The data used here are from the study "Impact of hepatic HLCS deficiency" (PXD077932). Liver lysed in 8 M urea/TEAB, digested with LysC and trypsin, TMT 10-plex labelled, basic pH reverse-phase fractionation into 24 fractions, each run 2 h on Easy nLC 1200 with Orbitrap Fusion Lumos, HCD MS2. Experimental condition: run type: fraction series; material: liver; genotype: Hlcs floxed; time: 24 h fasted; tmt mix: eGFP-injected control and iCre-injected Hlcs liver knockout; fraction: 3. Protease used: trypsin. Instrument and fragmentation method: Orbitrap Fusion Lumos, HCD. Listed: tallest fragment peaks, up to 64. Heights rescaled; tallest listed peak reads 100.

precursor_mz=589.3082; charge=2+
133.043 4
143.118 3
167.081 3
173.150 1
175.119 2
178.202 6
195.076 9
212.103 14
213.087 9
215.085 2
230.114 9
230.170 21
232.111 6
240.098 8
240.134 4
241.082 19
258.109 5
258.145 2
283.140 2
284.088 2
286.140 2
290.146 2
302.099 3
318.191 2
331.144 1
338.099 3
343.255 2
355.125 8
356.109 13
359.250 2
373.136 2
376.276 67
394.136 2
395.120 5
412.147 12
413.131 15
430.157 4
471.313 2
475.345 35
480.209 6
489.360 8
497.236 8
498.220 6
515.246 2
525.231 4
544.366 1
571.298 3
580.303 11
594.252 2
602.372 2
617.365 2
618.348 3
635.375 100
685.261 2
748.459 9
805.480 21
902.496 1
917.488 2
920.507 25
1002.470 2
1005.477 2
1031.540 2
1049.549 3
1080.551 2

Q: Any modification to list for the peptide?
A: Yes. The peptide carries the following: carbamidomethylation on C6 and a TMT 6/10/11-plex tag on K8.

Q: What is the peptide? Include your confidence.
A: QEDGIC(cam)VK(tmt) (confidence 0.99)

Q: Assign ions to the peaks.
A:
| m/z | ion |
|---|---|
| 376.276 | y_1 |
| 475.345 | y_2 |
| 635.375 | y_3 |
| 748.459 | y_4 |
| 805.480 | y_5 |
| 920.507 | y_6 |
| 1049.549 | y_7 |
| 258.109 | b_2 |
| 373.136 | b_3 |
| 430.157 | b_4 |
| 359.250 | y_1-17 |
| 617.365 | y_3-18 |
| 618.348 | y_3-17 |
| 902.496 | y_6-18 |
| 1031.540 | y_7-18 |
| 240.098 | b_2-18 |
| 241.082 | b_2-17 |
| 355.125 | b_3-18 |
| 356.109 | b_3-17 |
| 412.147 | b_4-18 |
| 413.131 | b_4-17 |
| 525.231 | b_5-18 |
| 685.261 | b_6-18 |
| 230.114 | a_2 |
| 580.303 | prec-18^2+ |
| 284.088 | int. EDG-18 |
| 286.140 | int. DGI |
| 302.099 | int. EDG |
| 331.144 | int. GIC(cam) |
| 133.043 | imm. C(cam) |
| 230.170 | intact tag |

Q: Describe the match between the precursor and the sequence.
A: +0.6 ppm, based on a calculated m/z of 589.3079.